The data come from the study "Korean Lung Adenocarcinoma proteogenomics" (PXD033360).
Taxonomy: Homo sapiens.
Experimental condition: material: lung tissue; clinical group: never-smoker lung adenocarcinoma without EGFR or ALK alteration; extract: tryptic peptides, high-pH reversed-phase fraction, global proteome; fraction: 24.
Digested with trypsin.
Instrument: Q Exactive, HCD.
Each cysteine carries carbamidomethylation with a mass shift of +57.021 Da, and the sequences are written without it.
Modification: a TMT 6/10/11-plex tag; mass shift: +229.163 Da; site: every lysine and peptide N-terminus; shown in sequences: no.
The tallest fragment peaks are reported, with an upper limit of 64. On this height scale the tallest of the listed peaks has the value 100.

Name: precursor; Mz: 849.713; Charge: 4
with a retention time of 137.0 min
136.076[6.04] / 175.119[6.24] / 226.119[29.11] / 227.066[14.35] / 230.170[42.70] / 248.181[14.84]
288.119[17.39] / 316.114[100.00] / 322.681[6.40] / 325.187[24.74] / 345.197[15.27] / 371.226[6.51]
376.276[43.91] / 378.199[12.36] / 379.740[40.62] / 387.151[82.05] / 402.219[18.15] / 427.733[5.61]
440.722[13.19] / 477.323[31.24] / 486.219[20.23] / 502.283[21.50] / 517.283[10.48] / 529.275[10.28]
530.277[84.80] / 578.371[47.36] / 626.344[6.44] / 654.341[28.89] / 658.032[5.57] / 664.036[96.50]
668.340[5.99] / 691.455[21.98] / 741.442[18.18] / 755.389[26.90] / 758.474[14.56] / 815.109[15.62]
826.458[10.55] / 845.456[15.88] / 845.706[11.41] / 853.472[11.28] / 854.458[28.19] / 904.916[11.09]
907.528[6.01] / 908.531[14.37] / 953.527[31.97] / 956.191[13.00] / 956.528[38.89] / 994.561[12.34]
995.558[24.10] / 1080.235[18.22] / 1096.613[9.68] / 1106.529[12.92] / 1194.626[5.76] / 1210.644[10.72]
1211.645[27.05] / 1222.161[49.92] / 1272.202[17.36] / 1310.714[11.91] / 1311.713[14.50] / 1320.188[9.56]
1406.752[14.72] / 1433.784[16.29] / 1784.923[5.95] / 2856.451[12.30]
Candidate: DGQPQVVPVAADQREVTVYNLEPERK 90%
Modifications: only the fixed ones | Chemical formula: C143[13C]8H245N39[15N]2O47 | Calculated mass: 3394.8251 Da | Intensity explained: 54% | Bonds covered: 10 of 25
Fragment annotation:
664.04 y14+++
530.28 b3
1222.16 y19++
376.28 y1
230.17 tag ion
379.74 y4++
956.53 y23+++ 13C
953.53 b7
226.12 internal QP
854.46 b6
755.39 b5
325.19 internal PQV
995.56 y14++
502.28 a3
741.44 y4-NH3
402.22 b2
1433.78 y23++
845.46 precursor-NH3++++
815.11 y19+++
345.20 b1
1406.75 b12
758.47 y4
956.19 y23+++
845.71 precursor-NH3++++ 13C
853.47 y12++
826.46 a6
371.23 y4-NH3++
136.08 Y immonium